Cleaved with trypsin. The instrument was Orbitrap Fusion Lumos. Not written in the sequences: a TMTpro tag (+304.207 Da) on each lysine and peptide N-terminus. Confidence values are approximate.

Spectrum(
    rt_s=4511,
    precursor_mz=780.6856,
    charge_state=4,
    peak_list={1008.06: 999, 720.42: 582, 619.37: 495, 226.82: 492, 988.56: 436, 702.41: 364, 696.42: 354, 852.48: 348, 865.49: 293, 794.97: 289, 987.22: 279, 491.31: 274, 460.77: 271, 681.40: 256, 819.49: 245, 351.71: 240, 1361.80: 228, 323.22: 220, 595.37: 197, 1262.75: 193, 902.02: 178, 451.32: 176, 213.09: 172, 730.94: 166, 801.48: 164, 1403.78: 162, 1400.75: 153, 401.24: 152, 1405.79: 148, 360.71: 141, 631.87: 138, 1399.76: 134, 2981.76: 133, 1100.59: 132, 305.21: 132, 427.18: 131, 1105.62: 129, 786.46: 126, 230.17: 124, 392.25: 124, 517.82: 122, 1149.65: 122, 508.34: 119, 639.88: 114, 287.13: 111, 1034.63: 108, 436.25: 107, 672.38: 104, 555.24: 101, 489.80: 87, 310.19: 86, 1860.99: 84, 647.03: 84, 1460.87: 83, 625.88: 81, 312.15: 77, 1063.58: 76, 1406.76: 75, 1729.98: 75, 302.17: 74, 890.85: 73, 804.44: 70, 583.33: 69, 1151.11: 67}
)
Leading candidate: SVQTVTGQPDVDQVVLDEAIKNR
Certainty: 99%
Modified residues: only the fixed ones
Calculated monoisotopic mass: 3118.7119 Da
Mass error: +0.4 ppm
Matched intensity: 57%
Bonds covered: 15 of 22
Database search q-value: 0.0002
Observed mass: 3118.713 Da
Ions assigned: 213.09 (int. PD), 287.13 (int. TGQ), 302.17 (int. TVT), 305.21 (intact tag), 312.15 (int. PDV), 392.25 (b(1)), 427.18 (int. PDVD), 491.31 (b(2)), 517.82 (y(6)++), 555.24 (int. PDVDQ), 619.37 (b(3)), 631.87 (y(8)++), 672.38 (y(15)+++), 681.40 (y(9)++), 702.41 (b(4)-H2O), 720.42 (b(4)), 730.94 (y(10)++), 786.46 (y(11)-NH3++), 794.97 (y(11)++), 801.48 (b(5)-H2O), 819.49 (b(5)), 852.48 (y(12)++), 902.02 (y(13)++), 1008.06 (y(15)++), 1034.63 (y(6)), 1063.58 (y(16)-NH3++), 1100.59 (y(17)++), 1105.62 (b(8)), 1149.65 (y(7)), 1151.11 (y(18)++), 1262.75 (y(8)), 1361.80 (y(9)), 1460.87 (y(10))